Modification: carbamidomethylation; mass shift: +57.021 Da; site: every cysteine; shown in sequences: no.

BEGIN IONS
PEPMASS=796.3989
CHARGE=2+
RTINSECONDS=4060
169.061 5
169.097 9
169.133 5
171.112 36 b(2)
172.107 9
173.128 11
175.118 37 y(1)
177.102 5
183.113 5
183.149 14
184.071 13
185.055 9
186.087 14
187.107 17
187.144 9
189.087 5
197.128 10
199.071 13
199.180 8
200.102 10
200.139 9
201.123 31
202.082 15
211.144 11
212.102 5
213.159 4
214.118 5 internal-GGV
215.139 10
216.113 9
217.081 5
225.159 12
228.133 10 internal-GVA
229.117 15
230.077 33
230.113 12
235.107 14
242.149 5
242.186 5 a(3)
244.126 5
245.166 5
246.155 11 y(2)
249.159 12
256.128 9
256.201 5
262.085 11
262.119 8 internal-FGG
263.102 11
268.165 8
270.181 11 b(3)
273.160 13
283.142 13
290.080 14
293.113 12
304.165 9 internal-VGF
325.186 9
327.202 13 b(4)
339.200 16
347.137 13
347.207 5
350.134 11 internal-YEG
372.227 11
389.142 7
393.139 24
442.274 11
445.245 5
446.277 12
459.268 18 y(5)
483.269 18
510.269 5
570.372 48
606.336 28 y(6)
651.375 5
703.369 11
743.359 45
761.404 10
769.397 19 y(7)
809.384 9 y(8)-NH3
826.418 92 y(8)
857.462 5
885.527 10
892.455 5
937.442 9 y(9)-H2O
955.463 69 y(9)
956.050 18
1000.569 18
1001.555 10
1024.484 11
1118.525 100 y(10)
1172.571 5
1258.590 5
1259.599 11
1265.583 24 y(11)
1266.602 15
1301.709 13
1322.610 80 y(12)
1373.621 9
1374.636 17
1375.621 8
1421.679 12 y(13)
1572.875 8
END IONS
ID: GLVGFYEGYFGGVAR
Probability: 99%
Other contenders: none in contention
Modifications: none
Elemental formula: C76H106N18O20
Theoretical neutral mass: 1590.7831 Da
Intensity explained: 41%
Bond coverage: 11 of 14
Neutral mass: 1590.783 Da

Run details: The sample was taken from Phaeodactylum tricornutum. Sample details: material: cells. Proteins were proteolysed with trypsin. MS instrument: Q Exactive Plus.